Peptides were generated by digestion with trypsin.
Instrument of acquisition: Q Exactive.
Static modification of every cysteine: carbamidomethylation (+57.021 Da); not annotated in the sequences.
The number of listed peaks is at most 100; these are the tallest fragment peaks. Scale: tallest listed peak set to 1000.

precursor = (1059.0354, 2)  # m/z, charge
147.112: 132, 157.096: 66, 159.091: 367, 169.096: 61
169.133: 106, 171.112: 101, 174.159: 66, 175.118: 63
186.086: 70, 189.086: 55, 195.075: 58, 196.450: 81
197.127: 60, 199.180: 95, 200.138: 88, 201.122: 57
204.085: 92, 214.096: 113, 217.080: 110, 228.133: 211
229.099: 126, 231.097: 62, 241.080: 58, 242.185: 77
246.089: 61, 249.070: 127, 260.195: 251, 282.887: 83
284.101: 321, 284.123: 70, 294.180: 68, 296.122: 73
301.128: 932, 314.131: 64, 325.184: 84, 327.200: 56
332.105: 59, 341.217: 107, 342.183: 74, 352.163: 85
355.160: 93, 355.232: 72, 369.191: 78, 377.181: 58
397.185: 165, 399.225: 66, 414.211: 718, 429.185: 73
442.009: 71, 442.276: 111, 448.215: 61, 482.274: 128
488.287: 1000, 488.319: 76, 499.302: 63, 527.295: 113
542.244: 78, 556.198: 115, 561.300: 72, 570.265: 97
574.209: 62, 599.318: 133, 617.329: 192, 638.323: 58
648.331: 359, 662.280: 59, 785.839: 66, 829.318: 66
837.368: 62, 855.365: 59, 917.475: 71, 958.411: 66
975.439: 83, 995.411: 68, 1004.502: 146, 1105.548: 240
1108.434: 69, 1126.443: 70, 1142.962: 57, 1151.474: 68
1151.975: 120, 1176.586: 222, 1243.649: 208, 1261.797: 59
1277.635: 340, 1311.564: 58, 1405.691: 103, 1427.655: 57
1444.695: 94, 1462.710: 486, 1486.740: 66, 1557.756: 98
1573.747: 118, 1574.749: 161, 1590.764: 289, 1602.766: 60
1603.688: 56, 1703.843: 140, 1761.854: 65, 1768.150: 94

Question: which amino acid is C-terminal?
Residue: lysine (K).

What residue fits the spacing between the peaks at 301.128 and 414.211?
The gap comes to 113.083. The residue that fits is leucine or isoleucine (L/I), residue mass 113.084.

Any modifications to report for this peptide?
Nope.

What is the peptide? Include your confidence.
WNLLQGQTATSSNVEPMLK
Match probability: 99%

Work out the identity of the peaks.
147.112 y1; 159.091 imm(W); 186.086 int. QG; 189.086 int. TS; 200.138 int. NL-CO; 228.133 int. NL; 229.099 int. PM; 242.185 y2-H2O; 260.195 y2; 284.101 b2-NH3; 301.128 b2; 341.217 int. NLL; 342.183 int. PML; 355.232 int. LLQ; 397.185 b3-NH3; 414.211 b3; 488.287 y4; 499.302 a4; 527.295 b4; 599.318 y5-H2O; 617.329 y5; 638.323 b5-NH3; 917.475 y8; 1004.502 y9; 1105.548 y10; 1176.586 y11; 1277.635 y12; 1405.691 y13; 1444.695 y14-H2O; 1462.710 y14; 1573.747 y15-NH3; 1574.749 y15-NH3 iso1; 1590.764 y15; 1703.843 y16

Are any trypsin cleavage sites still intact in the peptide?
No.

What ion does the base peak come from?
At m/z 488.287: y4, corresponding to the last 4 residues (PMLK), charge 1+.

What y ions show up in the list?
y1, y2, y4, y5, y8, y9, y10, y11, y12, y13, y14, y15 and y16.